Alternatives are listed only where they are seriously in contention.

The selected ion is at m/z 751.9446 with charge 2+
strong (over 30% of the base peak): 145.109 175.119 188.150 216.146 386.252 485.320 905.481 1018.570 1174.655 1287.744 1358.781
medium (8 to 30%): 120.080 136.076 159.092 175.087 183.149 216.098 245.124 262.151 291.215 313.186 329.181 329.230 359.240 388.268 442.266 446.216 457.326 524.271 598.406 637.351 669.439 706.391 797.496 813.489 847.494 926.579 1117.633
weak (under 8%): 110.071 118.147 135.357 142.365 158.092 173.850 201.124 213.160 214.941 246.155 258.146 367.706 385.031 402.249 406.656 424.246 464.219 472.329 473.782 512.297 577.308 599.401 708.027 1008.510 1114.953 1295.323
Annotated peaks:
175.12  y1
262.15  y2
577.31  y4
905.48  y7
1018.57  y8
1117.63  y9
1174.66  y10
1287.74  y11
216.15  b1
329.23  b2
386.25  b3
485.32  b4
598.41  b5
813.49  b7
926.58  b8
158.09  y1-NH3
245.12  y2-NH3
446.22  y3-H2O
188.15  a1
457.33  a4
201.12  internal-LS
213.16  internal-VL
216.10  internal-SQ
329.18  internal-LSQ
442.27  internal-LSQL
159.09  imm. W
145.11  cleaved tag
Proposed peptides:
#1 (+144.10)-ALGVLSQLIW(+15.99)SR (75%)
Neutral mass: 1501.875 Da

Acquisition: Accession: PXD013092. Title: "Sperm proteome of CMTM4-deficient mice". organism=Mus musculus. The sample: material: sperm; itraq mix: Cmtm4 knockout and wild type. Cleaved with trypsin. Mass spectrometer: Q Exactive.